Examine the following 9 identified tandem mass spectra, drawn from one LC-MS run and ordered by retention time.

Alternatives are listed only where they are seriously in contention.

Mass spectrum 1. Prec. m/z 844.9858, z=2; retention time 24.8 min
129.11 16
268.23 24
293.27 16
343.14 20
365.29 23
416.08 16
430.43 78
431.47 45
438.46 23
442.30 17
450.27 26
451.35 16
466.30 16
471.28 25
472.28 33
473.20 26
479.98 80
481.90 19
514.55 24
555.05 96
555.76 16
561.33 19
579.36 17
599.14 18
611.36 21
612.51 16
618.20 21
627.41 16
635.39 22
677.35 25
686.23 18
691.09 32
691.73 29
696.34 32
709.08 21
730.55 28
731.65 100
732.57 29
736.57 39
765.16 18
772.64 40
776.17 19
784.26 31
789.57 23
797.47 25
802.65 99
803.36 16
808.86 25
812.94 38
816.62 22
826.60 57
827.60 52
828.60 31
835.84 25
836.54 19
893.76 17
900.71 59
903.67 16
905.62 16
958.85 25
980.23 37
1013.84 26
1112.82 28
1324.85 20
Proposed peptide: VKHIVVLGHATC[Carbamidomethyl]GGIK
Conf.: very likely, 90%
Explained peaks: b3 = 365.29; y6 = 635.39; y14²⁺ = 731.65; b7 = 789.57; y9 = 900.71; y10 = 1013.84; y11 = 1112.82; y13 = 1324.85

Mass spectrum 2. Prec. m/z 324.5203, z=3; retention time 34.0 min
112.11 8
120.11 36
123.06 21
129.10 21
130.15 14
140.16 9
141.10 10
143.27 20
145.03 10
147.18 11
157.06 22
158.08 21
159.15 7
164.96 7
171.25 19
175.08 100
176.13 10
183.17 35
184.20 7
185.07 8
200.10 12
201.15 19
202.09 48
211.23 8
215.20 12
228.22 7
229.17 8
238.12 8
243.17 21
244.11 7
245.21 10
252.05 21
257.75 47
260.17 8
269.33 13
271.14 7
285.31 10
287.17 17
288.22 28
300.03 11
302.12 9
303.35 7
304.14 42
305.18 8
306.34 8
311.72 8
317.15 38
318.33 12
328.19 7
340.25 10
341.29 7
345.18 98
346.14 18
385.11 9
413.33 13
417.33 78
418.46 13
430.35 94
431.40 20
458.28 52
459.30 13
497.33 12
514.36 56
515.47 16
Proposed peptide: RMGLPIER
Conf.: near certain, 99%
Explained peaks: a1 = 129.10; y1 = 175.08; y4²⁺ = 257.75; a2 = 260.17; b2-NH3 = 271.14; y2-NH3 = 287.17; b2 = 288.22; y2 = 304.14; a3 = 317.15; b3-NH3 = 328.19; b3 = 345.18; y3 = 417.33; y3 isotope = 418.46; b4 = 458.28; b4 isotope = 459.30; y4 = 514.36; y4 isotope = 515.47

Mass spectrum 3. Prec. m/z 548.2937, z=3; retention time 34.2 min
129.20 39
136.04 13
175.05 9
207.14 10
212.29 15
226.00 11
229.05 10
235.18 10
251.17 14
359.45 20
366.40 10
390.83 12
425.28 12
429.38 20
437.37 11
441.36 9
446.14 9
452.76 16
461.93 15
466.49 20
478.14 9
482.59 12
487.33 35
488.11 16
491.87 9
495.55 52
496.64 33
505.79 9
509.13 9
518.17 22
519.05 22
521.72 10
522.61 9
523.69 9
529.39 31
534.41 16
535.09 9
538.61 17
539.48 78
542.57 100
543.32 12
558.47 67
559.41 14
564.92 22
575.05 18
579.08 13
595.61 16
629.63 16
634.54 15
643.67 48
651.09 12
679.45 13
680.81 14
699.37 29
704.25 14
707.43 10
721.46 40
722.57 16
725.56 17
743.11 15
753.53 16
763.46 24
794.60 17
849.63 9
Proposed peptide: GTAQHIADKYAQLAR
Conf.: near certain, 99%
Explained peaks: Y immonium = 136.04; b3-H2O = 212.29; y3 = 359.45; b9²⁺ = 461.93; y4 = 487.33; b5 = 495.55; y14³⁺ = 529.39; prec-H2O³⁺ = 542.57; b10²⁺ = 543.32; y5 = 558.47; y5 isotope = 559.41; y10²⁺ = 575.05; b11²⁺ = 579.08; y11²⁺ = 643.67; b7 = 679.45; y12²⁺ = 707.43; y6 = 721.46; y6 isotope = 722.57; y13²⁺ = 743.11; b8 = 794.60; y7 = 849.63

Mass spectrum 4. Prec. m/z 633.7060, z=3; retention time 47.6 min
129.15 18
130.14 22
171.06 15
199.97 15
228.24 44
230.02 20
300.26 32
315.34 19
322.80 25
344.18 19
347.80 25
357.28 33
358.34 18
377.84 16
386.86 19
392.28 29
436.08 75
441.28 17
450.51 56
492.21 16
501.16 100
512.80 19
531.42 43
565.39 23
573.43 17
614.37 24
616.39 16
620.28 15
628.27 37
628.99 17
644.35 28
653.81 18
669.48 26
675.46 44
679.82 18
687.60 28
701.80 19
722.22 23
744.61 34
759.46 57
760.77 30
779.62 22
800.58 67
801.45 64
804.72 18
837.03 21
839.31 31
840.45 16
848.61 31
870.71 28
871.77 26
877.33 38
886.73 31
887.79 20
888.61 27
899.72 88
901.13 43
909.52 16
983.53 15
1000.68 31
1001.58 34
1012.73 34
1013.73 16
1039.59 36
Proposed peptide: RLTTQSLVIQDALKQGK
Conf.: near certain, 99%
Explained peaks: a1 or y1-H2O = 129.15; y1-NH3 = 130.14; y6²⁺ = 322.80; b8²⁺ = 450.51; y9²⁺ = 501.16; y5 = 573.43; b6-H2O = 669.48; b6 = 687.60; y7 = 759.46; b7 = 800.58; b15²⁺ = 848.61; b16²⁺ = 877.33; b8 = 899.72; y9 = 1000.68; b9 = 1012.73; b9 isotope = 1013.73

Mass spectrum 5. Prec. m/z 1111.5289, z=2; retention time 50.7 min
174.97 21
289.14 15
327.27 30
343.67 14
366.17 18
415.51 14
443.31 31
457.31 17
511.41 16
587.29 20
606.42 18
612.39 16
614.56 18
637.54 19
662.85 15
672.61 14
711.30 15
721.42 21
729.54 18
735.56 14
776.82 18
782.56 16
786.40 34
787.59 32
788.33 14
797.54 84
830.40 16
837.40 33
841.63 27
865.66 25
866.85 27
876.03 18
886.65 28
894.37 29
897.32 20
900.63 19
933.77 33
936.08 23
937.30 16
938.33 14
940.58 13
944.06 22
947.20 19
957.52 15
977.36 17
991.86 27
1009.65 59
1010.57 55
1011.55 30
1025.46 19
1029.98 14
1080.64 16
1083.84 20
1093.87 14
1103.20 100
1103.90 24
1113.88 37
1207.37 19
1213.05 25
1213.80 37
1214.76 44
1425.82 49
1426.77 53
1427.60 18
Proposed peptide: VAVQGARDPDYSEEAASAVMR
Conf.: very likely, 90%
Explained peaks: b8 = 797.54; b9 = 894.37; y18²⁺ = 977.36; b10 = 1009.65; y11 = 1213.80; y13 = 1425.82; y13 isotope = 1426.77

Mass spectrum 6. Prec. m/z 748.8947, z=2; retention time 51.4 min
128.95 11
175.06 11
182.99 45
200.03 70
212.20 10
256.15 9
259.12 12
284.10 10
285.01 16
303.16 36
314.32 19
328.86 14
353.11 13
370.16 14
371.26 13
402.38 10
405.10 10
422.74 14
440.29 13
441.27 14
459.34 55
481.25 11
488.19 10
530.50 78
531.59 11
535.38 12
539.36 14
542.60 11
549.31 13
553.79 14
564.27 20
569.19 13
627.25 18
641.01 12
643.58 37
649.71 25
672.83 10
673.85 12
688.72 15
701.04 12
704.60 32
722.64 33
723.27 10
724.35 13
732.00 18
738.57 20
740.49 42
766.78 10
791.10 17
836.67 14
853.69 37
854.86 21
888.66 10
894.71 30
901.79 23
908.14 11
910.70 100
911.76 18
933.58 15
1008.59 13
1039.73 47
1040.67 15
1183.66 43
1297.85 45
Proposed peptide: AQNGSEGPLLAGVAGR
Conf.: near certain, 99%
Explained peaks: y3 = 303.16; b3 = 314.32; y4 = 402.38; b5-H2O = 440.29; b5-NH3 = 441.27; y5 = 459.34; y6 = 530.50; y6 isotope = 531.59; y7 = 643.58; y14²⁺ = 649.71; b8-NH3 = 724.35; y8-H2O = 738.57; y9 = 853.69; y9 isotope = 854.86; y10 = 910.70; y10 isotope = 911.76; y11 = 1039.73; y11 isotope = 1040.67; y13 = 1183.66; y14 = 1297.85

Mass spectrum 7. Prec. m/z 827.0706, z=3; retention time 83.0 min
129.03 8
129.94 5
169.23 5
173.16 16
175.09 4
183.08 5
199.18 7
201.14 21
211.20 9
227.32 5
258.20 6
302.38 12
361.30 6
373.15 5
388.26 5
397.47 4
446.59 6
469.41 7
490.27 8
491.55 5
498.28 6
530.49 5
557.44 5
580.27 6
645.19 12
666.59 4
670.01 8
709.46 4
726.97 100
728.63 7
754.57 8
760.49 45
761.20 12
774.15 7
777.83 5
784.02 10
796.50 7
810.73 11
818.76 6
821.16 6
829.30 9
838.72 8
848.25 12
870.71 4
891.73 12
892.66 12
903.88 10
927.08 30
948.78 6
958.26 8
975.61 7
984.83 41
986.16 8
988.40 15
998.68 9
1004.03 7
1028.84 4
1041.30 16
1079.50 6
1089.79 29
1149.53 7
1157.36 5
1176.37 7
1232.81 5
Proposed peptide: SLTPLDASQYDAIEDAVRETER
Conf.: near certain, 99%
Explained peaks: a2 = 173.16; y1 = 175.09; b2-H2O = 183.08; b2 = 201.14; b3 = 302.38; y3-NH3 = 388.26; y11²⁺ = 645.19; y19³⁺ = 726.97; y20³⁺ = 760.49; y13²⁺ = 784.02; b15²⁺ = 810.73; y14²⁺ = 848.25; y15²⁺ = 891.73; y16²⁺ = 927.08; y17²⁺ = 984.83; y18²⁺ = 1041.30; y19²⁺ = 1089.79

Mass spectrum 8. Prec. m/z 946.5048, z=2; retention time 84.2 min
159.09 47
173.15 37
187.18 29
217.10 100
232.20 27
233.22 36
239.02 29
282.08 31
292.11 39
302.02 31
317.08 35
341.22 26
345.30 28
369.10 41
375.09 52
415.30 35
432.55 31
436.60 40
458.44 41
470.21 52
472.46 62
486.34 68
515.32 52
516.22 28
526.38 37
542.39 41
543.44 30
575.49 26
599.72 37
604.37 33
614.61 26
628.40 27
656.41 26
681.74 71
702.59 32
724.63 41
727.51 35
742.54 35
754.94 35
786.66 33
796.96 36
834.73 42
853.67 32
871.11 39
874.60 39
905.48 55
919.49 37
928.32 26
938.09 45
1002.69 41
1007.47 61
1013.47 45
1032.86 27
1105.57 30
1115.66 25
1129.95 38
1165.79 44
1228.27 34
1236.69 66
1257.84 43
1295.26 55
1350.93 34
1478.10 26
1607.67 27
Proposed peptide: LGPFQIAYQTAGTLNAAR
Conf.: very likely, 90%
Explained peaks: y3 = 317.08; b4 = 415.30; y5-H2O or b5-NH3 = 526.38; a6 or y6-NH3 = 628.40; b6 = 656.41; y7 = 702.59; b7 = 727.51; y9 = 874.60; y10 = 1002.69; y11 = 1165.79; y12 = 1236.69; y14 = 1478.10

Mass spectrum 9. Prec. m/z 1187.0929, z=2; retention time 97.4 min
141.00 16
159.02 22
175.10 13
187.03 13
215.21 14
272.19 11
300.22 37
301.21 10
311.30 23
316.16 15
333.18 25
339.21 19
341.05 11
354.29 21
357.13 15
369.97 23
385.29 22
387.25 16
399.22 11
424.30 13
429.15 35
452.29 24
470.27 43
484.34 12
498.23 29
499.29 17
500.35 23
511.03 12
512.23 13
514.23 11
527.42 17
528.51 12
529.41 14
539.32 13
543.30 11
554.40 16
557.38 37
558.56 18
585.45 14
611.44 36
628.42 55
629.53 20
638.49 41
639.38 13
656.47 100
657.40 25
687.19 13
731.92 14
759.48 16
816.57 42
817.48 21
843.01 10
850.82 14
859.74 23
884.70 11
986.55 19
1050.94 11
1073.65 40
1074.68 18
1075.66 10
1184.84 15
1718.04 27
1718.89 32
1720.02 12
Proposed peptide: LWEAGVPFDATISGIGPDVDSAR
Conf.: near certain, 99%
Explained peaks: y1 = 175.10; a2 = 272.19; b2 = 300.22; y3-NH3 = 316.16; y3 = 333.18; b3 = 429.15; b4 = 500.35; a5 or y5-H2O = 529.41; b5-H2O = 539.32; b5 = 557.38; b5 isotope = 558.56; a6 = 628.42; b6-H2O = 638.49; b6-H2O isotope = 639.38; b6 = 656.47; b6 isotope = 657.40; y7 = 759.48; y8 = 816.57; y8 isotope = 817.48; y17²⁺ = 859.74; y10 = 986.55; y11 = 1073.65; y11 isotope = 1074.68; y17 = 1718.04; y17 isotope = 1718.89

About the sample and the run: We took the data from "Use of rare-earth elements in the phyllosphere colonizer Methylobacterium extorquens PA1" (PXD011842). Species: Methylorubrum extorquens PA1. The sample: strain: PA1; material: bacterial cells. The proteins underwent trypsin digestion. Spectra were acquired by HCD fragmentation; the instrument was Orbitrap Fusion. The fragment scans are low resolution (about ±0.5 m/z).